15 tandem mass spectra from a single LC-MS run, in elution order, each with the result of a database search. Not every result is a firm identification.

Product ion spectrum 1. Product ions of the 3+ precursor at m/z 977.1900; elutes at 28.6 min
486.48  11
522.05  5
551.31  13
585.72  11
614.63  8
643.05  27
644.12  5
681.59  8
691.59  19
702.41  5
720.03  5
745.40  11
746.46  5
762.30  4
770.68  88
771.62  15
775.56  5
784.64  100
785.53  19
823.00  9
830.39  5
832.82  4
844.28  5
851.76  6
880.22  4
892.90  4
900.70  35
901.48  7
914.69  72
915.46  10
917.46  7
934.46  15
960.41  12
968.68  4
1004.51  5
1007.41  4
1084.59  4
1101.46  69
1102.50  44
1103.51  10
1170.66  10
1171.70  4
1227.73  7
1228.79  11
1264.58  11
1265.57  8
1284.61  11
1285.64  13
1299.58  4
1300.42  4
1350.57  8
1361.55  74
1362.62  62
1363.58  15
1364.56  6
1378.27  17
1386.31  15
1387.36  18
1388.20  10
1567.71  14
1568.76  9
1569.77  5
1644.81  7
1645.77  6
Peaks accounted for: 702.41 [y6]; 830.39 [y7 +Q]; 917.46 [y8 +S]; 1004.51 [y9 +S]; 1101.46 [y10 +P]; 551.31 [y10^2]; 1264.58 [y11 +Y]; 1361.55 [y12 +P]; 681.59 [y12^2]; 1644.81 [y14 +PW]; 823.00 [y14^2]; 1299.58 [y22^2]; 745.40 [b3 +[TMT6plex]-TGK[TMT6plex]]; 486.48 [b5^2 +PE]; 1170.66 [b7 +AQ]; 585.72 [b7^2]; 1227.73 [b8 +G]; 1284.61 [b9 +G]; 643.05 [b9^2]; 691.59 [b10^2 +P]; 1567.71 [b11 +W]; 784.64 [b11^2]; 832.82 [b12^2 +P]; 914.69 [b13^2 +Y]; 1228.79 [b19^2]; 746.46 [b3 M+1]; 1102.50 [y10 M+1]; 1171.70 [b7 M+1]; 1265.57 [y11 M+1]; 1362.62 [y12 M+1]; 1568.76 [b11 M+1]; 1645.77 [y14 M+1]
Proposed sequence: [TMT6plex]-TGK[TMT6plex]PEAQGGPWPYPSSQTQQAVR with an M+1 precursor
Confidence: 0.99
Cleavages seen: 15 of 22
Source protein: Disabled homolog 2 (Dab2, P98078)
Location: 354-376
Organism: Mus musculus

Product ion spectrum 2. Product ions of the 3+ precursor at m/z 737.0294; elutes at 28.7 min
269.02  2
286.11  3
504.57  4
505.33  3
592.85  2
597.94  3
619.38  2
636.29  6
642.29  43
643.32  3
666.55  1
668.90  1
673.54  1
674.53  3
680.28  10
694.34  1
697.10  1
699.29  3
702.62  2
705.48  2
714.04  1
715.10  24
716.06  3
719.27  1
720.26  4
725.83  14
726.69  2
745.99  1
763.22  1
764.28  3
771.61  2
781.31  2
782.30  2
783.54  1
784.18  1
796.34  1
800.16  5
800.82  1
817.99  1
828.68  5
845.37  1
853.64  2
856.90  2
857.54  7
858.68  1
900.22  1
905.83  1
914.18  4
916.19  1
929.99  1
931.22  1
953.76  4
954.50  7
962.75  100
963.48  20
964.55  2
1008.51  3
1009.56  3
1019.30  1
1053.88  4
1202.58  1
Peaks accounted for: 619.38 [y3 +DQK[TMT6plex]]; 782.30 [y4 +Y]; 1008.51 [y6 +PE]; 597.94 [y7^2 +W]; 715.10 [y9^2 +PH]; 800.16 [y11^2 +GL]; 828.68 [y12^2 +G]; 856.90 [y13^2 +G]; 914.18 [y14^2 +N]; 962.75 [y15^2 +P]; 642.29 [y15^3]; 680.28 [y16^3 +N]; 699.29 [y17^3 +G]; 286.11 [b3 +NGN]; 853.64 [b16^2]; 705.48 [b14-H2O^2]
Proposed sequence: NGNPNGGGLPHWPEYDQK[TMT6plex]
Confidence: 0.99
Precursor error: +5.1 ppm
Cleavages seen: 13 of 17
Source protein: Carboxylesterase 1D (Ces1d, Q8VCT4)
Location: 504-521
Organism: Mus musculus

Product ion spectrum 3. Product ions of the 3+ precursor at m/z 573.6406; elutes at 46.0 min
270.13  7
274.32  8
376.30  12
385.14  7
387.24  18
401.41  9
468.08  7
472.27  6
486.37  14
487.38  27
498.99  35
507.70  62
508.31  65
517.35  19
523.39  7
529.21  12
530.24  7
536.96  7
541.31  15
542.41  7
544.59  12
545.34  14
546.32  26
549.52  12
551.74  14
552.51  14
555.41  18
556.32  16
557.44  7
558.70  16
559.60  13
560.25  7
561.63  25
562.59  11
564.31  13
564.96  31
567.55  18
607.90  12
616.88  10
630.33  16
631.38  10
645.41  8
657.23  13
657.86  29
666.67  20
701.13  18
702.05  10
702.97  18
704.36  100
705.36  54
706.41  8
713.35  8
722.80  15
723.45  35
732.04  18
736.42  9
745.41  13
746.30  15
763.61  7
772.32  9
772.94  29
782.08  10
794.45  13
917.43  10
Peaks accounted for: 274.32 [y2 +VR]; 387.24 [y3 +L]; 486.37 [y4 +V]; 630.33 [y6 +GS]; 745.41 [y7 +D]; 917.43 [y9 +GD]; 507.70 [y10^2 +P]; 541.31 [b3 +[TMT6plex]-VPD]; 704.36 [b4 +Y]; 487.38 [b7^2 +PGD]; 616.88 [b10^2 +DGS]; 722.80 [b12^2 +VL]; 772.32 [b13^2 +V]; 498.99 [y10-H2O^2]; 523.39 [b3-H2O]; 763.61 [b13-H2O^2]; 567.55 [prec-H2O^3]; 542.41 [b3 M+1]; 705.36 [b4 M+1]
Proposed sequence: [TMT6plex]-VPDYPGDDGSVLVR with an M+1 precursor
Confidence: 0.99
Cleavages seen: 9 of 13
Source protein: Prostaglandin G/H synthase 1 (Ptgs1, P22437)
Location: 584-597
Organism: Mus musculus

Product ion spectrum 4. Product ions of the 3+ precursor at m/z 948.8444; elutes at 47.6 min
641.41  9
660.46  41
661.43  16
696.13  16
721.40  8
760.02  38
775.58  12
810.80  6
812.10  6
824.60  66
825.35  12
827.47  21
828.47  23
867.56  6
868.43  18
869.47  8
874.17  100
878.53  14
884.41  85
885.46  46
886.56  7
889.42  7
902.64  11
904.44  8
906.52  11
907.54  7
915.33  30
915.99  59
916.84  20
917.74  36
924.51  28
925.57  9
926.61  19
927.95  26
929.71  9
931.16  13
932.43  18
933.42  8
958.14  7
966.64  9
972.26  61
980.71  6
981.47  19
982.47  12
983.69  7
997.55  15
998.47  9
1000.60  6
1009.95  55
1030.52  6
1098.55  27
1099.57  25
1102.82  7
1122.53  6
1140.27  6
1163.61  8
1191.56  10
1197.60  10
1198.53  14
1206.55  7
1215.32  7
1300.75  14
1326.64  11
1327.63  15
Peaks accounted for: 827.47 [y8]; 884.41 [y9 +G]; 997.55 [y10 +I]; 1098.55 [y11 +T]; 1197.60 [y12 +V]; 1326.64 [y13 +E]; 932.43 [y18^2]; 641.41 [b4]; 867.56 [b6 +PE]; 660.46 [b10^2]; 696.13 [b11^2 +A]; 760.02 [b12^2 +Q]; 824.60 [b13^2 +E]; 874.17 [b14^2 +V]; 924.51 [b15^2 +T]; 1009.95 [b17^2 +IG]; 1215.32 [b21^2]; 721.40 [b5-NH3]; 1000.60 [b17-H2O^2]; 885.46 [y9 M+1]; 998.47 [y10 M+1]
Proposed sequence: [TMT6plex]-VIAQPEN[Deamidated]HAEAQEVTIGPQSVAVAR
Confidence: 0.50
Other possibilities: [TMT6plex]-VIAQ[Deamidated]PENHAEAQEVTIGPQSVAVAR (confidence 0.10); [TMT6plex]-VIAQPENHAEAQ[Deamidated]EVTIGPQSVAVAR (confidence 0.05)

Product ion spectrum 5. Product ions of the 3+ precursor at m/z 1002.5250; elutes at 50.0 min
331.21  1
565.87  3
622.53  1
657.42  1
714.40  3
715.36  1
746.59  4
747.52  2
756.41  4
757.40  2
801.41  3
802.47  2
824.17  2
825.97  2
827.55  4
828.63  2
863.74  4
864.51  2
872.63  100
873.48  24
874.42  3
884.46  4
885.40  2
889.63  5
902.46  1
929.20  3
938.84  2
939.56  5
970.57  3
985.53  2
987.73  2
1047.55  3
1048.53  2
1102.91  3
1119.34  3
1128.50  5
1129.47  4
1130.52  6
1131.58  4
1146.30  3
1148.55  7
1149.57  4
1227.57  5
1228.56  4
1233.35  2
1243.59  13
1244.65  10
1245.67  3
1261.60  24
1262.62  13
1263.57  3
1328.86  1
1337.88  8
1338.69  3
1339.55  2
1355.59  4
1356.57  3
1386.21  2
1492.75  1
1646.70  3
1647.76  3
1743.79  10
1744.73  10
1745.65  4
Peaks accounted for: 714.40 [y6]; 801.41 [y7 +S]; 1128.50 [y9 +C[Nethylmaleimide]V]; 1227.57 [y10 +V]; 1355.59 [y11 +Q]; 1492.75 [y12 +H]; 1646.70 [y14 +PG]; 1743.79 [y15 +P]; 872.63 [y15^2]; 929.20 [y16^2 +I]; 1337.88 [y24^2]; 331.21 [b1 +[TMT6plex]-T]; 657.42 [b4 +PQT]; 756.41 [b5 +V]; 827.55 [b6 +A]; 884.46 [b7 +G]; 1047.55 [b8 +Y]; 1148.55 [b9 +T]; 1261.60 [b10 +I]; 889.63 [b15^2]; 1146.30 [b19^2]; 970.57 [y17-H2O^2]; 1130.52 [b9-H2O]; 1243.59 [b10-H2O]; 715.36 [y6 M+1]; 757.40 [b5 M+1]; 802.47 [y7 M+1]; 828.63 [b6 M+1]; 885.40 [b7 M+1]; 1129.47 [y9 M+1]; 1149.57 [b9 M+1]; 1228.56 [y10 M+1]; 1262.62 [b10 M+1]; 1356.57 [y11 M+1]; 1647.76 [y14 M+1]; 1744.73 [y15 M+1]
Proposed sequence: [TMT6plex]-TPQTVAGYTIPPGHQVC[Nethylmaleimide]VSPTVNQR with an M+1 precursor
Confidence: 0.35
Other possibilities: [TMT6plex]-TPQTVAGYTIPPGHQ[Deamidated]VC[Nethylmaleimide]VSPTVNQR (confidence 0.15)

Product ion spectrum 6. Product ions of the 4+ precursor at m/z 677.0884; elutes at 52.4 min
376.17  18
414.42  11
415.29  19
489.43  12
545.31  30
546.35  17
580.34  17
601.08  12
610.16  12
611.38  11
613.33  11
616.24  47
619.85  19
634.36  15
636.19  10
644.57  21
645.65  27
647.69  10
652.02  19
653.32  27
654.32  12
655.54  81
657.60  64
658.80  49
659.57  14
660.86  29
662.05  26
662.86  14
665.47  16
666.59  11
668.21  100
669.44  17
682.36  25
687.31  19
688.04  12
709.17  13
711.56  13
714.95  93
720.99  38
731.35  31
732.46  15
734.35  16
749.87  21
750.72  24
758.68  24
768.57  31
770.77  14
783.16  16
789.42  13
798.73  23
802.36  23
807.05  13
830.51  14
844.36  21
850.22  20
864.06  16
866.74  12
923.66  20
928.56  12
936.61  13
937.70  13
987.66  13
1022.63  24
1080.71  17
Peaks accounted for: 545.31 [y4]; 731.35 [y6 +SV]; 864.06 [y14^2]; 687.31 [b4]; 923.66 [b13^2]; 987.66 [b14^2 +Q]; 1080.71 [b16^2 +SV]; 732.46 [y6 M+1]
Proposed sequence: [TMT6plex]-NELTYQMEQDHNLQSVLQER with an M+1 precursor
Confidence: 0.85
Other possibilities: [TMT6plex]-NELTYQMEQDHNLQ[Deamidated]SVLQER (confidence 0.05)
Cleavages seen: 5 of 19
Source protein: ATP-dependent RNA helicase A (Dhx9, O70133)
Location: 368-387
Organism: Mus musculus

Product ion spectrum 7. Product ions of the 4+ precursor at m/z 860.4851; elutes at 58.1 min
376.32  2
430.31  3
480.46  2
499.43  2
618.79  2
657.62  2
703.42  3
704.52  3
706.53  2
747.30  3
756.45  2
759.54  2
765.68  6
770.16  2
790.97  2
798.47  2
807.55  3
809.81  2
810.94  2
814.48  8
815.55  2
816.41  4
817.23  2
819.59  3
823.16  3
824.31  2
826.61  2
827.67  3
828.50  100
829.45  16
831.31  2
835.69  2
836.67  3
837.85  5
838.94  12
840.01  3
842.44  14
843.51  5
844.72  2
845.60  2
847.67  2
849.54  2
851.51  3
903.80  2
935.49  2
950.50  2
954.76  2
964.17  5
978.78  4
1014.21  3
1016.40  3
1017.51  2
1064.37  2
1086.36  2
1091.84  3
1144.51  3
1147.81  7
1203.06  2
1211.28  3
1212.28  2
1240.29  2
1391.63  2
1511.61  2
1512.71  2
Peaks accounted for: 756.45 [y13^2]; 978.78 [y15^2 +SK[TMT6plex]]; 1014.21 [y16^2 +A]; 1147.81 [y19^2 +PGL]; 827.67 [y21^3 +GE]; 1144.51 [b10]; 964.17 [b16^2]; 1091.84 [b19^2 +PAS]; 1211.28 [b22^2 +PAA]; 842.44 [b7-NH3]; 843.51 [b7-NH3 M+1]
Proposed sequence: [TMT6plex]-VAVSAMAVGEPGLASK[TMT6plex]PASPAAGPTQEEK[TMT6plex] with an M+1 precursor
Confidence: 0.90
Cleavages seen: 7 of 28
Source protein: E1A-binding protein p400 (Ep400, Q8CHI8)
Location: 1632-1660
Organism: Mus musculus

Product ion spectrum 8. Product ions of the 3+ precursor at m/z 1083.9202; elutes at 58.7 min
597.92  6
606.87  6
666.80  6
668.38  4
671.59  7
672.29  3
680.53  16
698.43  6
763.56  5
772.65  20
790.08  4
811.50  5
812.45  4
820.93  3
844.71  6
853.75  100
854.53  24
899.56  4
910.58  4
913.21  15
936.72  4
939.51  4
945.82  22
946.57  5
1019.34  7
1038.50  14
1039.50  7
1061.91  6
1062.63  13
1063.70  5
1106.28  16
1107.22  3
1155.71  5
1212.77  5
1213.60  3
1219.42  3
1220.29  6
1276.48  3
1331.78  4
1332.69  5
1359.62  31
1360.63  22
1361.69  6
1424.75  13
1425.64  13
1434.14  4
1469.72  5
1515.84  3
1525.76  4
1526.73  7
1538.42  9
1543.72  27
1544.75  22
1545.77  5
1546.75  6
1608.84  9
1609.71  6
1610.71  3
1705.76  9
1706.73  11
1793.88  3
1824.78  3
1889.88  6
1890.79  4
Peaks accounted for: 698.43 [y6]; 939.51 [y8 +QL]; 1608.84 [y15]; 1705.76 [y16 +P]; 853.75 [y16^2]; 1889.88 [y18 +PS]; 945.82 [y18^2]; 1062.63 [y20^2 +SF]; 910.58 [b6]; 606.87 [b9^2 +QSS]; 1359.62 [b10 +F]; 680.53 [b10^2]; 1543.72 [b12 +PS]; 772.65 [b12^2]; 820.93 [b13^2 +P]; 1824.78 [b15 +PS]; 913.21 [b15^2]; 1155.71 [b20^2]; 1525.76 [b12-H2O]; 1526.73 [b12-NH3]; 1038.50 [y9 or b7]; 1106.28 [y21^2 or b19^2]; 1424.75 [y13 or b25-H2O^2]; 1360.63 [b10 M+1]; 1544.75 [b12 M+1]; 1609.71 [y15 M+1]; 1706.73 [y16 M+1]; 1890.79 [y18 M+1]
Proposed sequence: [TMT6plex]-LRPQSVQSSFPSPPSPSSDVQLTTLAHR with an M+1 precursor
Confidence: 0.95
Cleavages seen: 9 of 27
Source protein: Lipid droplet-regulating VLDL assembly factor AUP1 (Aup1, P70295)
Location: 276-303
Organism: Mus musculus

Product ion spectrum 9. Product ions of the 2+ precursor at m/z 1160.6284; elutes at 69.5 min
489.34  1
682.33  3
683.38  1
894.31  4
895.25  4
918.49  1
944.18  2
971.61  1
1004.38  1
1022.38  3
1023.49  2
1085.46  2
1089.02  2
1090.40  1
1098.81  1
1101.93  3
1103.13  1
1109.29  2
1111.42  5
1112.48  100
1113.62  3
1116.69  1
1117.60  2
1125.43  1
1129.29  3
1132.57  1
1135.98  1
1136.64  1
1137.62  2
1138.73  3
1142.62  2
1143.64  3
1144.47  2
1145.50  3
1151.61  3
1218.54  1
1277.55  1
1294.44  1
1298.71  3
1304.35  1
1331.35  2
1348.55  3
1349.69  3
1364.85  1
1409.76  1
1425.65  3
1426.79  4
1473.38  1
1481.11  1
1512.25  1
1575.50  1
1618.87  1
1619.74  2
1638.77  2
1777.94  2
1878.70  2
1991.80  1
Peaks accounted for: 682.33 [y6]; 894.31 [y8 +PD]; 1022.38 [y9 +Q]; 1348.55 [y12 +NVI]; 1425.65 [b12]; 1619.74 [b14-H2O]; 1023.49 [y9 M+1]; 1349.69 [y12 M+1]
Proposed sequence: [TMT6plex]-VLTGTGNVNVIQPDYAMAAR with an M+1 precursor
Confidence: 0.40
Other possibilities: [TMT6plex]-VLTGTGNVN[Deamidated]VIQPDYAMAAR (confidence 0.30); [TMT6plex]-VLTGTGNVNVIQ[Deamidated]PDYAMAAR (confidence 0.10)
Source protein: Mitochondrial ribosome-associated GTPase 1 (Mtg1, Q8R2R6)
Location: 283-302
Organism: Mus musculus

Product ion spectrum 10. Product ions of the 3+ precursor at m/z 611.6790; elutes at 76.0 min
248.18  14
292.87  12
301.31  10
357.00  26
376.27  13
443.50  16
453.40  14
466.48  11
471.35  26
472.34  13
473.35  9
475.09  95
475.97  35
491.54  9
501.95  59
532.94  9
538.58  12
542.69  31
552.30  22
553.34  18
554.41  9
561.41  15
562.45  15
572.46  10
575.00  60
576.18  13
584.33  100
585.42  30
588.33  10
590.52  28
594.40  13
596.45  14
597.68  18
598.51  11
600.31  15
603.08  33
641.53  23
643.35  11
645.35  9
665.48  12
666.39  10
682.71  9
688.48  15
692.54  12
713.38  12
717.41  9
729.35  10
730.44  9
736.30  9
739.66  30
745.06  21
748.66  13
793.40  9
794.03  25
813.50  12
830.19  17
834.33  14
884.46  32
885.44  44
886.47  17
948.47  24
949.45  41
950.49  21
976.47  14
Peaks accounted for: 552.30 [y4]; 665.48 [y5 +L]; 948.47 [y8 +PDA]; 475.09 [y8^2]; 471.35 [b3 +[TMT6plex]-LGA]; 884.46 [b7]; 491.54 [b8^2 +P]; 584.33 [b4 or b10^2]; 736.30 [y6 or y14-H2O^2]
Proposed sequence: [TMT6plex]-LGALQGDPDALTLYR with an M+1 precursor
Confidence: 0.75
Other possibilities: [TMT6plex]-LGALQ[Deamidated]GDPDALTLYR (confidence 0.25)
Source protein: Vacuolar protein sorting-associated protein 18 homolog (Vps18, Q8R307)
Location: 503-517
Organism: Mus musculus

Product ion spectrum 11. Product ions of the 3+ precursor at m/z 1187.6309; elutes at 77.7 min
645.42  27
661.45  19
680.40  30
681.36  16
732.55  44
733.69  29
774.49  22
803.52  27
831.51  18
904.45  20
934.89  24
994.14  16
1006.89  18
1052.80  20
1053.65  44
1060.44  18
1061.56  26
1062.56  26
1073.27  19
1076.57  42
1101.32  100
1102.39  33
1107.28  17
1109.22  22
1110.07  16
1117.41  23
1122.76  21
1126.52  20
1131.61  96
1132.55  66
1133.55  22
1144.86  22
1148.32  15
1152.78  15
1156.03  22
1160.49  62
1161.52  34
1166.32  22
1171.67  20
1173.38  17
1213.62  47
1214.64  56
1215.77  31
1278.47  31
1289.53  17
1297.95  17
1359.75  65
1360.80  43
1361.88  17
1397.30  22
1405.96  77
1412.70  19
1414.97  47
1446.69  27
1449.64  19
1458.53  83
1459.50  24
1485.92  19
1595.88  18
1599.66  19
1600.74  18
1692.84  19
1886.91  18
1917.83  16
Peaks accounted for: 645.42 [y4]; 732.55 [y5 +S]; 803.52 [y6 +A]; 904.45 [y7 +T]; 1076.57 [y9 +AT]; 1359.75 [y12 +PSV]; 680.40 [y12^2]; 1446.69 [y13 +S]; 1886.91 [b15]; 1101.32 [b18^2 +VQS]; 1278.47 [b22^2]; 1414.97 [b25^2 +TTA]; 1458.53 [b26^2 +S]; 1405.96 [b25-H2O^2]; 1360.80 [y12 M+1]
Proposed sequence: [TMT6plex]-LSTPLQTNC[Nethylmaleimide]TASESVVQSPSVATTASPATK[TMT6plex] with an M+1 precursor
Confidence: 0.90
Cleavages seen: 9 of 29
Source protein: Aminoacyl tRNA synthase complex-interacting multifunctional protein 1 (Aimp1, P31230)
Location: 82-111
Organism: Mus musculus

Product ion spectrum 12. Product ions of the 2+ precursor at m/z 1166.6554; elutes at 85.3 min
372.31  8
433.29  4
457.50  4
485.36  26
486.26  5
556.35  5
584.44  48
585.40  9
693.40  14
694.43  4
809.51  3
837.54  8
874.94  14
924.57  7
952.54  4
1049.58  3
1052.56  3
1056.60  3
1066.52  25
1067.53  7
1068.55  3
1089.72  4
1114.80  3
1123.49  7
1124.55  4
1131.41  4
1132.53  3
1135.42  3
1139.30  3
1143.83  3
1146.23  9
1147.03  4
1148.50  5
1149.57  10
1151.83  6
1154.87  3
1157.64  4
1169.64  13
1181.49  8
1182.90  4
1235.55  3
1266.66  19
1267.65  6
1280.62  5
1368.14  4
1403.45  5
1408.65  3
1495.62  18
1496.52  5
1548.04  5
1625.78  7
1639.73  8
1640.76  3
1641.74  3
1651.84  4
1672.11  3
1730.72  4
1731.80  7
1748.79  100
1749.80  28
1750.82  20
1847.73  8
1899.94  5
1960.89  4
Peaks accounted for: 433.29 [y2 +GK[TMT6plex]]; 693.40 [y4 +FL]; 952.54 [y7 +GSD]; 1066.52 [y8 +N]; 1181.49 [y9 +D]; 1280.62 [y10 +V]; 1408.65 [y11 +Q]; 1495.62 [y12 +S]; 1651.84 [y14 +GV]; 1748.79 [y15 +P]; 874.94 [y15^2]; 1847.73 [y16 +V]; 1960.89 [y17 +L]; 372.31 [b2 +[TMT6plex]-AA]; 485.36 [b3 +L]; 584.44 [b4 +V]; 837.54 [b7 +PGV]; 924.57 [b8 +S]; 1052.56 [b9 +Q]; 1151.83 [b10 +V]; 1266.66 [b11 +D]; 1639.73 [b15]; 1899.94 [b17 +FL]; 1049.58 [y8-NH3]; 1730.72 [y15-H2O]; 1731.80 [y15-NH3]; 556.35 [a4]; 809.51 [a7]; 1157.64 [prec-H2O^2]; 486.26 [b3 M+1]; 585.40 [b4 M+1]; 694.43 [y4 M+1]; 1067.53 [y8 M+1]; 1267.65 [b11 M+1]; 1496.52 [y12 M+1]; 1640.76 [b15 M+1]; 1749.80 [y15 M+1]
Proposed sequence: [TMT6plex]-AALVPGVSQVDNGSDFLGK[TMT6plex]
Confidence: 0.99
Precursor error: +5.2 ppm
Cleavages seen: 12 of 18
Source protein: Ribosome assembly protein METTL17, mitochondrial (Mettl17, Q3U2U7)
Location: 29-47
Organism: Mus musculus

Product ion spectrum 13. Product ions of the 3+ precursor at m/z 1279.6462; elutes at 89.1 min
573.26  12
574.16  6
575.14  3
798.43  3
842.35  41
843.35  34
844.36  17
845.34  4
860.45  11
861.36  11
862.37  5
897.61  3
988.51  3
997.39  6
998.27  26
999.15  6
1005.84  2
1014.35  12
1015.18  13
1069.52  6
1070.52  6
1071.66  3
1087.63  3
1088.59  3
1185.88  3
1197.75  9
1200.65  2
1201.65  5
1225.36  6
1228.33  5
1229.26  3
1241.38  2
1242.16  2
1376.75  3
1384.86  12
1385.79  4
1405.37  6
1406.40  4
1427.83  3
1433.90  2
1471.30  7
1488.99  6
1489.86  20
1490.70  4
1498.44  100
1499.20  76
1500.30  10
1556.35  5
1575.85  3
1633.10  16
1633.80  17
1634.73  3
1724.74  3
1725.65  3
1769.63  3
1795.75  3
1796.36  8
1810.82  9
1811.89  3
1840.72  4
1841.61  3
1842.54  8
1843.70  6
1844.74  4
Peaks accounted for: 573.26 [y4]; 842.35 [y7 +PGD]; 1228.33 [y11]; 860.45 [b7]; 988.51 [b9 +GA]; 1087.63 [b10 +V]; 1200.65 [b11 +I]; 1069.52 [b10-H2O]; 1229.26 [y11 M+1]
Proposed sequence: [TMT6plex]-ATGSAQDGAVIAPSRPLGDALTLSEAEADPGDGLC[Nethylmaleimide]R with an M+1 precursor
Confidence: 0.55

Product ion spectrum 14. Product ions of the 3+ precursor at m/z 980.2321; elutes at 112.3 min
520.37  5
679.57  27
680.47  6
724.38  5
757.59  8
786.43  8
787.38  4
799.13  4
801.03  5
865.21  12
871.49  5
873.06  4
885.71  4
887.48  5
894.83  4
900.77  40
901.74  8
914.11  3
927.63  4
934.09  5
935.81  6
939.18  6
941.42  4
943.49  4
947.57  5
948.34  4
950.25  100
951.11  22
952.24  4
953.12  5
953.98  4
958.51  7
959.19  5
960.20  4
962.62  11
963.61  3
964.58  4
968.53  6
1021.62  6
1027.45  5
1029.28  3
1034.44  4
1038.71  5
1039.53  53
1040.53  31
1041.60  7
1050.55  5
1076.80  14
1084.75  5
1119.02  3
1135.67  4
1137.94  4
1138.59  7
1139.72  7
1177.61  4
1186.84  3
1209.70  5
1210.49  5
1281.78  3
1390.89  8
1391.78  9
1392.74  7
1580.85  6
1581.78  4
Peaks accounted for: 724.38 [y5]; 871.49 [y6 +F]; 1039.53 [y8 +PA]; 1138.59 [y9 +V]; 1580.85 [y14]; 1076.80 [y17^2 +VK[TMT6plex]D]; 1177.61 [y19^2 +SD]; 786.43 [b6]; 679.57 [b9^2 +VK[TMT6plex]D]; 757.59 [b11^2 +GV]; 801.03 [b12^2 +S]; 865.21 [b13^2 +Q]; 900.77 [b14^2 +A]; 950.25 [b15^2 +V]; 1021.62 [y8-H2O]; 787.38 [b6 M+1]; 1040.53 [y8 M+1]; 1581.78 [y14 M+1]
Proposed sequence: [TMT6plex]-GALLSDVK[TMT6plex]DGVSQAVPAFGFGSK[TMT6plex] with an M+1 precursor
Confidence: 0.99
Cleavages seen: 10 of 22
Source protein: Nucleoporin NUP42 (Nup42, Q8CIC2)
Location: 201-223
Organism: Mus musculus

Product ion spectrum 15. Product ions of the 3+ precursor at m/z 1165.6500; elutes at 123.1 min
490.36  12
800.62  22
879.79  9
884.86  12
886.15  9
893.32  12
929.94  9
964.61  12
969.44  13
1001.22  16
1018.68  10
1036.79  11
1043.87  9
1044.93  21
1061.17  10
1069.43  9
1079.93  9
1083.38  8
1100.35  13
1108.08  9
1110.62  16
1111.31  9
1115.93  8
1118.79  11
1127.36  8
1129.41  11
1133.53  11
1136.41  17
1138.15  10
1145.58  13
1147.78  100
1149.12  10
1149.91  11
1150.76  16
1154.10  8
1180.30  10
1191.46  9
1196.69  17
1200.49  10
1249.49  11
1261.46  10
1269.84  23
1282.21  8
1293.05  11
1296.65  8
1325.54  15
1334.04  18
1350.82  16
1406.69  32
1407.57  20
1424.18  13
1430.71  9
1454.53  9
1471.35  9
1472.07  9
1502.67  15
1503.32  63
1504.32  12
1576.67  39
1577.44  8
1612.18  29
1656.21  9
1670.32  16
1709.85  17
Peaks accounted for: 1196.69 [y10]; 1406.69 [y12 +PL]; 1334.04 [y23^2]; 1454.53 [y25^2 +QL]; 1502.67 [y26^2 +P]; 490.36 [b2 +[TMT6plex]-LF]; 1001.22 [b15^2]; 1044.93 [b16^2 +S]; 1149.91 [b18^2 +PL]; 1200.49 [b19^2 +T]; 1612.18 [b26^2]; 800.62 [b10^2 or a5]; 1576.67 [y27^2 or b25^2]; 1407.57 [y12 M+1]
Proposed sequence: [TMT6plex]-LFPQLEGK[TMT6plex]VESVTGGSPLTNQYYLAAPR with an M+1 precursor
Confidence: 0.75
Other possibilities: [TMT6plex]-LFPQLEGK[TMT6plex]VESVTGGSPLTN[Deamidated]QYYLAAPR (confidence 0.05)

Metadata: Sample organism: Mus musculus. The study developed a mass spectrometric method to detect selenium incorporated into proteins in place of sulfur, focusing on thermogenic adipose tissue in mice. It examined facultative selenocysteine incorporation at cysteine sites such as UCP1 C253 and the effect of dietary selenium supplementation. Protease used: trypsin. Acquisition: CID on LTQ Orbitrap Velos. Expect fragment mass errors of up to 0.5 m/z.